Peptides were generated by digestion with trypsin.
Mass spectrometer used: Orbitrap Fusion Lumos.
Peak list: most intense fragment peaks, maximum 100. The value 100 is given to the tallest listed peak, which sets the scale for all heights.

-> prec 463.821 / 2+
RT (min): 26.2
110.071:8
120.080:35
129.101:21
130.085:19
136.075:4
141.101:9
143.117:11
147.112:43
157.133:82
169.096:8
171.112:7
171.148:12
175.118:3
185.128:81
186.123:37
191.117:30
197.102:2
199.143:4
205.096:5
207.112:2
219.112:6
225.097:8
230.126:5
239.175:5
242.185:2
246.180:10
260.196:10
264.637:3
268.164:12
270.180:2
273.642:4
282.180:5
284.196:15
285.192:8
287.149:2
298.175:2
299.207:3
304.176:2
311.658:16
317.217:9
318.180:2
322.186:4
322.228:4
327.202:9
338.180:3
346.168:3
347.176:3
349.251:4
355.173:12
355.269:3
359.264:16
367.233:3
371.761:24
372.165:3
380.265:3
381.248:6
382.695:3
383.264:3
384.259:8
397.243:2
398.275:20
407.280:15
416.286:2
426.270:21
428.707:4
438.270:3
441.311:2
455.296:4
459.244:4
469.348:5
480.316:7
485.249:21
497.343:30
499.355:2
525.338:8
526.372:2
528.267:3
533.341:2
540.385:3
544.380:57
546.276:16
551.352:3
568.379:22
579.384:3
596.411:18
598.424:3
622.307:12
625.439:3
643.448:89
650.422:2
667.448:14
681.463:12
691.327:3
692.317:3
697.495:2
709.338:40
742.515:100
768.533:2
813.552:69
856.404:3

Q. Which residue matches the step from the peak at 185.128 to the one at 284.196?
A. The residue mass of valine (V) is 99.068, which matches the gap of 99.068.

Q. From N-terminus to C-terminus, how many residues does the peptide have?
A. 8 residues.

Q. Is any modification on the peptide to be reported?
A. Reportable modification: yes; carbamidomethylation on K5.

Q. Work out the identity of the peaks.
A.
147.112: y1 +K
246.180: y2 +V
359.264: y3 +L
544.380: y4 +K(+57.02)
643.448: y5 +V
322.228: y5++
742.515: y6 +V
371.761: y6++
813.552: y7 +A
407.280: y7++
185.128: b2 +LA
284.196: b3 +V
383.264: b4 +V
568.379: b5 +K(+57.02)
681.463: b6 +L
129.101: y1-H2O
130.085: y1-NH3
526.372: y4-H2O
551.352: b5-NH3
157.133: a2
355.269: a4
540.385: a5
143.117: int AV-CO
171.112: int AV
171.148: int VV-CO
199.143: int VV
270.180: int AVV
285.192: int VK(+57.02)
299.207: int K(+57.02)L
384.259: int VVK(+57.02)
398.275: int VK(+57.02)L
455.296: int AVVK(+57.02)
497.343: int VVK(+57.02)L

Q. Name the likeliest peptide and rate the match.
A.
1) LAVVK(+57.02)LVK (90%)

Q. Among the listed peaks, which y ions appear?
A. y1, y2, y3, y4, y5, y6 and y7.

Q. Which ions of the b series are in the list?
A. b2, b3, b4, b5 and b6.

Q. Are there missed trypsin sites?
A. Count: 0.